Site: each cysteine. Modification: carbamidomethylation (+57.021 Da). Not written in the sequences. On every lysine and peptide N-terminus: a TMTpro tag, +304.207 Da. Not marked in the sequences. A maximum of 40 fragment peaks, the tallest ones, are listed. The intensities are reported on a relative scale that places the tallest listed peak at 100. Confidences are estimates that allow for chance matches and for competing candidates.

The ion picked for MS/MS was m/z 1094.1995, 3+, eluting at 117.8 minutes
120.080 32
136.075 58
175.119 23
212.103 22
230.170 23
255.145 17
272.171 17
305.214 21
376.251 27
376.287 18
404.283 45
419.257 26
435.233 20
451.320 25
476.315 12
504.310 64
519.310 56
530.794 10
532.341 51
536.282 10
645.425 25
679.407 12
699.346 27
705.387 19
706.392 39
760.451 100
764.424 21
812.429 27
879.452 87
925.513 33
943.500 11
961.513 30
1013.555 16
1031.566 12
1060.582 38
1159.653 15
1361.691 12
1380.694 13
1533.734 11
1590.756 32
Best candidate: VQIDPSSYGEFYGGDCYIILYTYPR (99%)
Monoisotopic mass: 3279.5759 Da
Precursor mass error: +0.2 ppm
Share of listed intensity explained: 54%
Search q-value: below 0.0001
Source protein: Scinderin (Scin, Q60604)
Organism: Mus musculus
Stretches of unproven order: P5-S7, Y8-E10, F11-Y12, G14-D15, C16-I18
Ions assigned: imm(F) = 120.080, imm(Y) = 136.075, y1 = 175.119, y2-NH3 = 255.145, y2 = 272.171, whole tag = 305.214, a1 = 376.287, b1 = 404.283, y3 = 435.233, b2 = 532.341, y4 = 536.282, b3 = 645.425, y5 = 699.346, b4 = 760.451, y6 = 812.429, y7 = 925.513, b7-H2O = 1013.555, b7 = 1031.566, y10 = 1361.691, b10 = 1380.694, y12 = 1533.734, y13 = 1590.756

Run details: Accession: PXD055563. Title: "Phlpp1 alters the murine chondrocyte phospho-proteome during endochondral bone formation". The biological material was derived from Mus musculus. Conditions of this sample: material: chondrocytes; extract: total protein (unenriched); fraction: 06. Cleaved with trypsin. Recorded on Orbitrap Fusion Lumos.